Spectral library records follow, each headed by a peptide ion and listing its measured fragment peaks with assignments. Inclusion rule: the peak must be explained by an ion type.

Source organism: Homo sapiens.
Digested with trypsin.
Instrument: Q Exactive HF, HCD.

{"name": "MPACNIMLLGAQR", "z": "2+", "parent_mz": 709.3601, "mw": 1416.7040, "mz_values": [101.072,104.054,175.119,272.106,300.138,386.148,431.236,544.325,643.833,657.401,788.444,901.527,1015.581,1118.582,1189.603,1286.673], "intensity_values": [28,51,51,18,31,27,33,23,34,46,100,42,44,47,66,23], "label": ["imm Q","imm M","y1","internal-PAC","b3","internal-PACN","y4","y5","y12(2+)","y6","y7","y8","y9","y10","y11","y12"]}
Confidence in the match: almost certain

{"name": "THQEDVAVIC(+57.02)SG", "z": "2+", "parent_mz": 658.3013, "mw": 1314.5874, "mz_values": [133.043,163.072,239.113,248.069,274.122,323.101,391.172,710.310,781.346,880.415,993.505], "intensity_values": [64,32,16,29,41,70,15,34,93,100,17], "label": ["imm C(cam)","y2","b2","internal-C(+57.02)S","internal-IC(+57.02)","y3","b7(2+)","b6","b7","b8","b9"]}
Confidence in the match: almost certain